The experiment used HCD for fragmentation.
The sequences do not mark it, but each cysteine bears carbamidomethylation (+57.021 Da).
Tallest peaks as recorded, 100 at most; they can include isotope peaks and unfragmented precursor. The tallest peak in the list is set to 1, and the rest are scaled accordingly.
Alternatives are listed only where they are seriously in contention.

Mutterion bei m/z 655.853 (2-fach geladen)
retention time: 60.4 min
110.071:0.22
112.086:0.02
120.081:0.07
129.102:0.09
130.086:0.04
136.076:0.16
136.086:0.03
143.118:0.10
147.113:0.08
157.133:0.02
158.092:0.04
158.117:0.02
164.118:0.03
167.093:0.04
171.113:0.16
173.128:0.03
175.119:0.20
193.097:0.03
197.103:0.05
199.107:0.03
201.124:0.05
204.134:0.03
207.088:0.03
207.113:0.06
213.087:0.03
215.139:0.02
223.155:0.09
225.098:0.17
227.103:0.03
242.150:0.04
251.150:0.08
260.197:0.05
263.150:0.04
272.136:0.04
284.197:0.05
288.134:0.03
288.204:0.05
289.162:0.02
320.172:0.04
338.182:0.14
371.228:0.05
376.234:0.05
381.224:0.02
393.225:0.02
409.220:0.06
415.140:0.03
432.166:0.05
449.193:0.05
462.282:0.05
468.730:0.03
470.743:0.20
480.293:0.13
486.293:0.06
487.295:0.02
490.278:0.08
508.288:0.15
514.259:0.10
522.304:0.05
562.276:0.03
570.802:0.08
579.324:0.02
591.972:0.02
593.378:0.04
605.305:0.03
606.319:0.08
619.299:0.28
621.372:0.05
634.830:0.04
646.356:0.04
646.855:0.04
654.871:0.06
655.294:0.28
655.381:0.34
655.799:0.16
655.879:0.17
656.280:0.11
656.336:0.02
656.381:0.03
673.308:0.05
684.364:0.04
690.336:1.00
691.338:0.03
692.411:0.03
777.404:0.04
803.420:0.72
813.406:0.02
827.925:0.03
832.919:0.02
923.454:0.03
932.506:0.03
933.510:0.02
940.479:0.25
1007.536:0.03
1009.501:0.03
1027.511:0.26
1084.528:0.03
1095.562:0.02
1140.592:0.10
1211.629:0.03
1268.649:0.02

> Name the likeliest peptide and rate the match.
VALSHIAGLCNR
Estimated confidence: high, 99%

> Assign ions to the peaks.
175.119 y1+, 289.162 y2+, 449.193 y3+, 562.276 y4+, 619.299 y5+, 690.336 y6+, 803.420 y7+, 940.479 y8+, 470.743 y8++, 1027.511 y9+, 514.259 y9++, 1140.592 y10+, 570.802 y10++, 1211.629 y11+, 606.319 y11++, 171.113 b2+, 284.197 b3+, 371.228 b4+, 508.288 b5+, 621.372 b6+, 692.411 b7+, 158.092 y1-NH3+, 272.136 y2-NH3+, 432.166 y3-NH3+, 673.308 y6-NH3+, 923.454 y8-NH3+, 1009.501 y9-H2O+, 490.278 b5-H2O+, 143.118 a2+, 480.293 a5+, 593.378 a6+, 646.855 p-H2O++, 173.128 LS-CO internal, 197.103 SH-CO internal, 201.124 LS internal, 207.088 SH-H2O internal, 223.155 HI-CO internal, 225.098 SH internal, 242.150 IAG internal, 251.150 HI internal, 320.172 LSH-H2O internal, 338.182 LSH internal, 409.220 ALSH internal, 110.071 immonium H, 112.086 immonium R-NH3, 691.338 y6+ isotope